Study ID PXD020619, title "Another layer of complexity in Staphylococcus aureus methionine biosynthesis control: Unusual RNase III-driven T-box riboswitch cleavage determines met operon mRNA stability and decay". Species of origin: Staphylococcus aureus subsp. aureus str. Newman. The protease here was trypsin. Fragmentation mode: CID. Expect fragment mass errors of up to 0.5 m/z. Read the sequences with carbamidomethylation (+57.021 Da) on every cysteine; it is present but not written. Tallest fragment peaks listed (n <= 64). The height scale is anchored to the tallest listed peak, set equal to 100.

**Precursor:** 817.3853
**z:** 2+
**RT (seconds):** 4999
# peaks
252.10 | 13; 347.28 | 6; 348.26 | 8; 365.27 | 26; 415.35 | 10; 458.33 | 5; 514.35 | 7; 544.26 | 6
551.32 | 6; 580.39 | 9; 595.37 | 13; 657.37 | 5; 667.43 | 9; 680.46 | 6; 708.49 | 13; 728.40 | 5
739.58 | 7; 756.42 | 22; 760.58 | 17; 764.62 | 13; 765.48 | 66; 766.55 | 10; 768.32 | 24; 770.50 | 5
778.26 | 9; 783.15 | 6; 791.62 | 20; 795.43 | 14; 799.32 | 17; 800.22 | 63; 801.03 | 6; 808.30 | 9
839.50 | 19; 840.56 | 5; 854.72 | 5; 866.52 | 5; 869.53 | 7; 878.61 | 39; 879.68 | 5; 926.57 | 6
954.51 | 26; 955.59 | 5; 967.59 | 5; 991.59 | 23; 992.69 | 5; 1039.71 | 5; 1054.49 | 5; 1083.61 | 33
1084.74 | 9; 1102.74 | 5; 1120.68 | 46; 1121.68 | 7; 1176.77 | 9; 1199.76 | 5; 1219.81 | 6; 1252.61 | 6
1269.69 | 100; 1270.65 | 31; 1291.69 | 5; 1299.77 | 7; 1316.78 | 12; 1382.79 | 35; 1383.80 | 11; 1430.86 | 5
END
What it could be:
1. NHIWEDATSYVNGK	0.99
Chemical formula: C72H104N20O24; Calculated mass: 1632.7532 Da; Matched intensity: 49%; Neutral mass: 1632.756 Da; Residues the ladder does not order: Y10-V11, N12-K14
Identified fragments: 580.39: y5, 667.43: y6, 768.32: y7, 839.50: y8, 954.51: y9, 1083.61: y10, 1269.69: y11, 1382.79: y12, 760.58: y13^2, 252.10: b2, 365.27: b3, 551.32: b4, 680.46: b5, 795.43: b6, 866.52: b7, 967.59: b8, 1054.49: b9, 1316.78: b11, 1252.61: y11-NH3, 347.28: b3-H2O, 348.26: b3-NH3, 778.26: b6-NH3, 1299.77: b11-NH3, 808.30: parent-H2O^2, 840.56: y8+i, 955.59: y9+i, 1084.74: y10+i, 1270.65: y11+i, 1383.80: y12+i